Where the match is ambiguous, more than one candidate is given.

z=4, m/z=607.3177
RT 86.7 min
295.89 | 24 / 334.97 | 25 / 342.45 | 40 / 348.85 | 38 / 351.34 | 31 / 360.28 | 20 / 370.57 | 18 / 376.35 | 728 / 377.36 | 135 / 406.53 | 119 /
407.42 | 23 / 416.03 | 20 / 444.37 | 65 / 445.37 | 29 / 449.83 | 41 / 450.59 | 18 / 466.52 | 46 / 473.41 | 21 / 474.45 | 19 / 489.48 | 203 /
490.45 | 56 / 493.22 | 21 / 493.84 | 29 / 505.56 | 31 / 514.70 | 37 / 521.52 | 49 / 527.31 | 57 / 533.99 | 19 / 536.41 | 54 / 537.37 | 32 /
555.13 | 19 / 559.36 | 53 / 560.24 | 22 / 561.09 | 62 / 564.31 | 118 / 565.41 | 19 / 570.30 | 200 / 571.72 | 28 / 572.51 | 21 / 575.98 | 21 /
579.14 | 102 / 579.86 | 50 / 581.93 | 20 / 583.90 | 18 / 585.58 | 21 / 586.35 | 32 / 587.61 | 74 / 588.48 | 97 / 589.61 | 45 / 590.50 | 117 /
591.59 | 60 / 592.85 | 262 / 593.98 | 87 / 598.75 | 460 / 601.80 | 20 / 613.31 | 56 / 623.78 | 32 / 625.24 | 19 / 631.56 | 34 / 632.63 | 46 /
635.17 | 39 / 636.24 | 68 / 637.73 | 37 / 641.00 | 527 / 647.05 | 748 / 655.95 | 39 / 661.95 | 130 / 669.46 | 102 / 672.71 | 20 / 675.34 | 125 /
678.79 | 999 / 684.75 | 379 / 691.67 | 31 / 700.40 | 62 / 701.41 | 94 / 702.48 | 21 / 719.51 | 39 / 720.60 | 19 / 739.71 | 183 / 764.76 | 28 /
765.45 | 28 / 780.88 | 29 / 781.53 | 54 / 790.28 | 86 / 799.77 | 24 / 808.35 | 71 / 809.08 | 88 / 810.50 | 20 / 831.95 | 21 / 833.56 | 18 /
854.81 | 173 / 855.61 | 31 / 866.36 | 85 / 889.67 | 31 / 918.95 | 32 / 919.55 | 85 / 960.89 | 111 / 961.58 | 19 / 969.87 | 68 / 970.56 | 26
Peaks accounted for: y1 (376.35), y2 (489.48), y3 (590.50), y4 (719.51), y11²⁺ (809.08), b2 (473.41), b10²⁺ (739.71), b11²⁺ (790.28), b12²⁺ (854.81), b12³⁺ (570.30), b14³⁺ (647.05), b15³⁺ (684.75), y4-H2O (701.41), a4 (669.46), y1 13C (377.36), y2 13C (490.45), y3 13C (591.59), y4 13C (720.60)
Match: [TMT6plex]-GWSHIHNTWETEETLK[TMT6plex]
Confidence: confident, 99%
PTMs: a TMT 6/10/11-plex tag on the N-terminus and a TMT 6/10/11-plex tag on K16; Chemical formula: C104[13C]8H166N26[15N]2O32; Matched intensity: 38%; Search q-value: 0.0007; Protein: Chromodomain-helicase-DNA-binding protein 1 (CHD1, O14646); Species: Homo sapiens; Measured neutral mass: 2425.242 Da; Stretches of unproven order: G1-W2, S3-I5, H6-E10

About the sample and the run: Sample: Homo sapiens. Conditions of this sample: run type: fraction series; strain: Jurkat; material: cells; health: T-cell acute lymphoblastic leukemia cell line; time: 4 hours; tmt channels: vehicle (DMSO) x3, ALV1 1 µM, ALV2 1 µM; fraction: 18. Proteins were proteolysed with trypsin. These are CID spectra acquired on Orbitrap Fusion Lumos. Fragment m/z values are accurate only to about 0.5.